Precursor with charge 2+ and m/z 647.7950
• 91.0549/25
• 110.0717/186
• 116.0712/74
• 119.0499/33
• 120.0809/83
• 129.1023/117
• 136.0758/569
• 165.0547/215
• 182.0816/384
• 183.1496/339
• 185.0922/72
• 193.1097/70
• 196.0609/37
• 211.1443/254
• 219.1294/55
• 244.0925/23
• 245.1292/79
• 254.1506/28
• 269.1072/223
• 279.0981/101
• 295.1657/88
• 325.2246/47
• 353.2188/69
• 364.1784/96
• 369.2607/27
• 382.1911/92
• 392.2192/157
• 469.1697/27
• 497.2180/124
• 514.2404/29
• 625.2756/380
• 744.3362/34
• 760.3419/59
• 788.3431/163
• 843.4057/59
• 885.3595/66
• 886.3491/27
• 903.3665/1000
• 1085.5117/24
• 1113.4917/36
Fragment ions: 182.0816 [y1 +Y], 295.1657 [y2 +L], 392.2192 [y3 +P], 269.1072 [b2 +HM], 382.1911 [b3 +I], 497.2180 [b4 +D], 625.2756 [b5 +Q], 788.3431 [b6 +Y], 903.3665 [b7 +D], 364.1784 [b3-18], 885.3595 [b7-18], 886.3491 [b7-17], 760.3419 [a6], 183.1496 [int. PL-28], 211.1443 [int. PL], 244.0925 [int. DQ], 279.0981 [int. YD], 110.0717 [immonium H], 136.0758 [immonium Y]
Best candidate: HMIDQYDPLY, near certain
Mods: none; Molecular formula: C59H83N13O18S; Calculated mass: 1293.5700 Da; Intensity explained: 78%; From protein: Volume-regulated anion channel subunit LRRC8C (LRRC8C, Q8TDW0); Organism: Homo sapiens; Precursor neutral mass: 1293.575 Da

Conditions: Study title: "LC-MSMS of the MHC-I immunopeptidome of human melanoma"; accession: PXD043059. The sample originates from Homo sapiens. The sample: extract: MHC class I immunoprecipitated peptides. No protease digestion was performed before the peptides were measured. Measured on orbitrap.